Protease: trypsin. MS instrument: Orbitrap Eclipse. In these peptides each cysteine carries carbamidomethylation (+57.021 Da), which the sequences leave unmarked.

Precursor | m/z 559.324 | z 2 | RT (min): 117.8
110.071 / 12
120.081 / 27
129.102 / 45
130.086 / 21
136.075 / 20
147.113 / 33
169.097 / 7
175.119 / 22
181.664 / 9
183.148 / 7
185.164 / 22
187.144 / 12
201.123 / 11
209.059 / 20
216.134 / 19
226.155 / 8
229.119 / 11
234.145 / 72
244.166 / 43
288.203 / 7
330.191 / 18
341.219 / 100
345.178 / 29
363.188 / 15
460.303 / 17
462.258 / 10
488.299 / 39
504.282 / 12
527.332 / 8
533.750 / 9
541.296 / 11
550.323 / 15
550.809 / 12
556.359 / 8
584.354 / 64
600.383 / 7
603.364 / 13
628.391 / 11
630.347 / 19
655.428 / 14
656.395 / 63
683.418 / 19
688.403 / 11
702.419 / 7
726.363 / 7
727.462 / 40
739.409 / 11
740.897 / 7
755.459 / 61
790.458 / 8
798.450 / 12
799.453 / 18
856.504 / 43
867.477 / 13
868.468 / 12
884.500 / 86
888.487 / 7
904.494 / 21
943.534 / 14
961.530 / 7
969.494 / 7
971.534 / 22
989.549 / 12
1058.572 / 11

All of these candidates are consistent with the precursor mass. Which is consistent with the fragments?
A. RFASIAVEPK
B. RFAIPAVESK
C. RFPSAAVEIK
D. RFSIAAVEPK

B = RFAIPAVESK.

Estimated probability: 99%
Fragment assignments: F immonium (120.08), y1-H2O (129.10), y1-NH3 (130.09), y1 (147.11), PA internal (169.10), VE-CO internal (201.12), y2-H2O (216.13), VE internal (229.12), y2 (234.15), y3-H2O (345.18), y3 (363.19), a4 (460.30), y4 (462.26), b4 (488.30), p-H2O++ (550.32), p-NH3++ (550.81), a6 (628.39), y6 (630.35), b6 (656.40), a7 (727.46), b7 (755.46), a8 (856.50), b8-NH3 (867.48), b8 (884.50), y9-H2O (943.53), y9 (961.53), b9 (971.53)